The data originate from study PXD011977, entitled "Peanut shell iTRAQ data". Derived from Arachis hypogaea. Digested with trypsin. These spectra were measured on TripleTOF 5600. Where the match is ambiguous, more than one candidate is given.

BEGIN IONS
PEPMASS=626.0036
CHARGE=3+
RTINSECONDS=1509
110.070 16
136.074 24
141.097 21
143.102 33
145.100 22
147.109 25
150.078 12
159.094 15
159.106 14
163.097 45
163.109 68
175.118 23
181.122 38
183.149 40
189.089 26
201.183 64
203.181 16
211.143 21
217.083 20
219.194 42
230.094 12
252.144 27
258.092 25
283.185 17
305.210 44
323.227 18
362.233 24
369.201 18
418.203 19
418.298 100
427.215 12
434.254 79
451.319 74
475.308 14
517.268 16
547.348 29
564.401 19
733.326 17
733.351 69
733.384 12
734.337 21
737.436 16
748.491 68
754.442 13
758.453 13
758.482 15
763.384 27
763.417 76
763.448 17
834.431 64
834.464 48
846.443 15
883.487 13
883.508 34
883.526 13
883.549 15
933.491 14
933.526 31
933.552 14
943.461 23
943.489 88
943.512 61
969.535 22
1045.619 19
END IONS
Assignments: {"943.489": "y9", "434.254": "b1", "763.417": "b4", "733.351": "y7", "834.464": "b5", "933.526": "b6", "547.348": "b2", "175.118": "y1", "418.203": "y4", "517.268": "y5", "846.443": "y8"}
Interpretation: (itraq8)-EITDAVPISEVAGDR
Assignment confidence: 99%
Modified residues: an iTRAQ 8-plex tag on the N-terminus; Calculated monoisotopic mass: 1874.9892 Da; Share of listed intensity explained: 25%; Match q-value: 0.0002; Protein: NADP-dependent oxidoreductase domain-containing protein (Ahy_A06g027506, A0A445CNX1); Residues: 1327-1341; Residues the ladder does not order: T3-D4, S9-E10, A12-D14